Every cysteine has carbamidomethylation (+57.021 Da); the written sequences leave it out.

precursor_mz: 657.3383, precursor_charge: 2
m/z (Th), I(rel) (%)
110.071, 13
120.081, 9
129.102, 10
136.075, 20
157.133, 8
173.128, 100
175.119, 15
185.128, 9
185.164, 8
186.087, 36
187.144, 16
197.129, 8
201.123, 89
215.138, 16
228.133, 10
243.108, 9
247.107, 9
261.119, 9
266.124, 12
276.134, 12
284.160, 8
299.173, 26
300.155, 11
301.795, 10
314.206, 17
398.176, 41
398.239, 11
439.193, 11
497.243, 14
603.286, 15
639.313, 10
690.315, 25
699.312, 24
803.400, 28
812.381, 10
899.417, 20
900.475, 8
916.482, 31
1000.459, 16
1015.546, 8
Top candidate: SILTSISDVHQN
Est. probability: 0.99
Mods: none
Elemental formula: C55H92N16O21
Theoretical neutral mass: 1312.6623 Da
Intensity explained: 60%
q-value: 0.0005
Protein's organism: Mus musculus
Order taken from the database: S1-I2, S7-D8, Q11-N12
Assigned peaks: 261.12 y2 | 398.18 y3 | 497.24 y4 | 699.31 y6 | 812.38 y7 | 899.42 y8 | 1000.46 y9 | 201.12 b2 | 314.21 b3 | 916.48 b9 | 243.11 y2-H2O | 173.13 a2 | 187.14 LT-CO internal | 197.13 LT-H2O internal | 215.14 LT internal | 266.12 HQ internal | 439.19 SDVH internal | 110.07 Imm-H

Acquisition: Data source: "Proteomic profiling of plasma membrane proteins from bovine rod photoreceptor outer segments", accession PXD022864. Species listed for the study: Bos taurus and Mus musculus. Sample details: material: retina serial section; section number: 4. Digestion was done with trypsin. Fragment spectra were generated by HCD and measured on Q Exactive HF.